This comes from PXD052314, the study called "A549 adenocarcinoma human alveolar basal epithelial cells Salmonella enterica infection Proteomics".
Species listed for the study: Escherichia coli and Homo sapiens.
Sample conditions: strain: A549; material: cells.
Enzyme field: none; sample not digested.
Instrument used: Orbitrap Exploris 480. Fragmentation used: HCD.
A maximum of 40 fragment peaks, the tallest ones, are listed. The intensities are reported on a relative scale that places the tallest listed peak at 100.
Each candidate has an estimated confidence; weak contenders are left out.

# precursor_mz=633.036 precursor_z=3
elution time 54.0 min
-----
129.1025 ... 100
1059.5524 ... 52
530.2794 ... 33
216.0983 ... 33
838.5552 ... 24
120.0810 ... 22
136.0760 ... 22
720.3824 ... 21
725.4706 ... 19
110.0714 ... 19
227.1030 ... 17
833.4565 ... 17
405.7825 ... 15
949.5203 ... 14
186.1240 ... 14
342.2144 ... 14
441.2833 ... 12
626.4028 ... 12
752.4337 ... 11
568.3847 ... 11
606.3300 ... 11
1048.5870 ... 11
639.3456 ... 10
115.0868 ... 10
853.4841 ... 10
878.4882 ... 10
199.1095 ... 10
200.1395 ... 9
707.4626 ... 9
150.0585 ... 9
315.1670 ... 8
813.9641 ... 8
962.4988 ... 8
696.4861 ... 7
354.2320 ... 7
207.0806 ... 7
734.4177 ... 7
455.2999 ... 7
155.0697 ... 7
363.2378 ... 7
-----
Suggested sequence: AAKAVGKVIPELNGKLTGM
How sure: low
Also possible: AAKAVGKVLPELNGKLTGM, low
The sequence fits with Ile and with Leu.
Neutral mass: 1896.086 Da
Matched peaks, taking the likeliest candidate: {"1059.5524": "y(10)", "530.2794": "y(10) 2+", "838.5552": "b(9)", "725.4706": "b(8)", "227.1030": "int(PE)", "833.4565": "y(8)", "186.1240": "int(GK)", "342.2144": "b(4)", "441.2833": "b(5)", "626.4028": "b(7)", "606.3300": "y(6)", "639.3456": "int(PELNGK)", "115.0868": "a(2)", "199.1095": "int(PE-CO)", "200.1395": "int(AK)", "707.4626": "b(8)-H2O", "150.0585": "y(1)", "813.9641": "y(16) 2+", "962.4988": "y(9)", "354.2320": "b(8)-H2O 2+", "207.0806": "y(2)", "363.2378": "b(8) 2+"}